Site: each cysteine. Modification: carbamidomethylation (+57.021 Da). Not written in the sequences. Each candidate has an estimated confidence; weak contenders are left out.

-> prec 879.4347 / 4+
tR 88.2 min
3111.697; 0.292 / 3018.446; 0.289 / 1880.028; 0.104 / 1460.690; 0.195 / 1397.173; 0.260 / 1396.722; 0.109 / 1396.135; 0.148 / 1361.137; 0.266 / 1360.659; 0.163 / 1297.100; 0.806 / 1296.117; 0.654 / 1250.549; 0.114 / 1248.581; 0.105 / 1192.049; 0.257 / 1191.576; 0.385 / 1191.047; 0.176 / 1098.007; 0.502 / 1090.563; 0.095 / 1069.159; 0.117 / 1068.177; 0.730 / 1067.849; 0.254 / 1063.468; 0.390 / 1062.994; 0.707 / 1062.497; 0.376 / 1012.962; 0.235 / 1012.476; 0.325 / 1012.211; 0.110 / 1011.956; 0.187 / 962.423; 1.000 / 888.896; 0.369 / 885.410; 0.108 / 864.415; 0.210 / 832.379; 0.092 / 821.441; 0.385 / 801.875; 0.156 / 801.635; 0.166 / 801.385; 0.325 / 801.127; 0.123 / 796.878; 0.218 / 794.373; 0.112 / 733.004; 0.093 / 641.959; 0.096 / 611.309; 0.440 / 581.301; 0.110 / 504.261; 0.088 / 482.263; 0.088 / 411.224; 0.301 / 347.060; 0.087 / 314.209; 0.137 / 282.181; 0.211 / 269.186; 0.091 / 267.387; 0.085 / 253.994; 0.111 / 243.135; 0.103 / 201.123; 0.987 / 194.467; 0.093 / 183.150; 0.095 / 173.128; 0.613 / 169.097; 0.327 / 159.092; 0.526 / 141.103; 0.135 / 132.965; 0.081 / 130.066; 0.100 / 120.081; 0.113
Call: SLLPALEAEPLWATVFSSQSHHEVTMSYPMR
How sure: very high
Modified residues: none
Share of listed intensity explained: 61%
Bond coverage: 15 of 30
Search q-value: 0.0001
From protein: N-sulfoglucosamine sulfohydrolase (Sgsh, Q9JHK6)
Neutral mass: 3513.710 Da
Assigned peaks: {"120.081": "imm. F", "141.103": "int PA-CO", "159.092": "imm. W", "169.097": "int PA", "173.128": "a2", "201.123": "b2", "243.135": "int LE", "282.181": "int LPA", "314.209": "b3", "411.224": "int PALE", "482.263": "int PALEA", "611.309": "int PALEAE", "641.959": "y16+++", "794.373": "y20+++", "801.875": "y13++", "864.415": "y22+++", "885.410": "y7", "888.896": "y15++", "962.423": "y16++", "1011.956": "y17++", "1062.497": "y18++", "1062.994": "y18++ 13C", "1067.849": "y28+++", "1068.177": "y28+++ 13C", "1098.007": "y19++", "1191.047": "y20++", "1250.549": "y10", "1296.117": "y22++", "1360.659": "y23++", "1396.135": "y24++", "1460.690": "y25++"}

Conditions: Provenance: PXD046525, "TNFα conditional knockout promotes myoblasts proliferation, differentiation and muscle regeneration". Organism(s): Mus musculus. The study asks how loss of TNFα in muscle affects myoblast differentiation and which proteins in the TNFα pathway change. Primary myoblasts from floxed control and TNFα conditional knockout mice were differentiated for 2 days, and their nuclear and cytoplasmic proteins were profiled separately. Sample details: material: primary myoblasts; genotype: floxed control (Tnf flox); time: 2 days differentiation; extract: cytoplasmic protein fraction. For digestion, trypsin was used. Data were collected with HCD fragmentation on Orbitrap Exploris 480.